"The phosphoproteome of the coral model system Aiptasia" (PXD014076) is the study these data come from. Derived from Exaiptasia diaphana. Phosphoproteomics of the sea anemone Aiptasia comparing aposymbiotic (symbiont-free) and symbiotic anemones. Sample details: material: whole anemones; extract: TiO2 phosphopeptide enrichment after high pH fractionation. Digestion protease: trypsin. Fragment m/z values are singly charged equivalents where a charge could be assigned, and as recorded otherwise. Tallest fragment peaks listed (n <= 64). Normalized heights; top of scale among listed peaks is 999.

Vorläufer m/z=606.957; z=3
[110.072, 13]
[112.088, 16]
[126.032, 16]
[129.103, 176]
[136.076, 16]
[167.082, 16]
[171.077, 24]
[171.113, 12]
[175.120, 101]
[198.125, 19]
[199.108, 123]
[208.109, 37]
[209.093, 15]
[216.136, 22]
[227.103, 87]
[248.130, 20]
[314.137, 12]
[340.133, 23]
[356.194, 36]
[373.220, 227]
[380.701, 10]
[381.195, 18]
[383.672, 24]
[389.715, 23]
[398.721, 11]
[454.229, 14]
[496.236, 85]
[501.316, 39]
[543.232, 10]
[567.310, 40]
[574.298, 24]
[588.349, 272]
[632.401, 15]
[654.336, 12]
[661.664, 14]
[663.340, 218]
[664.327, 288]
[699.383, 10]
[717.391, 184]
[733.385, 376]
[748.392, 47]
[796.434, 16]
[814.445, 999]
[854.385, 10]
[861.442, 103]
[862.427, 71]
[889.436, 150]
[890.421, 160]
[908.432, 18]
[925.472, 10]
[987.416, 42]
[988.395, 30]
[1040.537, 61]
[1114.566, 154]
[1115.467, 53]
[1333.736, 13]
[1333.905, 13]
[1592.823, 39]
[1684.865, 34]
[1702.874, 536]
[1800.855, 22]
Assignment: QPMRVS[+79.9663]PEPESKPTR
Confidence: 99%
PTMs: phosphorylation on S6
Share of listed intensity explained: 50%
Protein match: C2H2-type domain-containing protein (A0A913Y0L7)
Position in protein: 379-393
Organism: Exaiptasia diaphana
Order taken from the database: Q1-S6, P7-E8, P13-T14
Explained peaks: {"Imm-R-NH3": 112.088, "internal-PT-CO": 171.113, "y1": 175.120, "a2": 198.125, "internal-PT": 199.108, "b2-H2O": 208.109, "b2-NH3": 209.093, "internal-SK": 216.136, "internal-PE": 227.103, "b4-H2O(2+)": 248.130, "internal-PES": 314.137, "b3-NH3": 340.133, "y3-NH3": 356.194, "y3": 373.220, "y7-H2O(2+)": 398.721, "b8-H3PO4(2+)": 454.229, "b4-NH3": 496.236, "y4": 501.316, "b9-NH3(2+)": 543.232, "prec-H3PO4(3+)": 574.298, "y5": 588.349, "y6-H2O": 699.383, "y6": 717.391, "y13-H3PO4(2+)": 748.392, "y7-H2O": 796.434, "y7": 814.445, "y8-H2O": 925.472, "b8-H2O": 987.416, "b8-NH3": 988.395, "y9": 1040.537, "y14-H3PO4": 1592.823}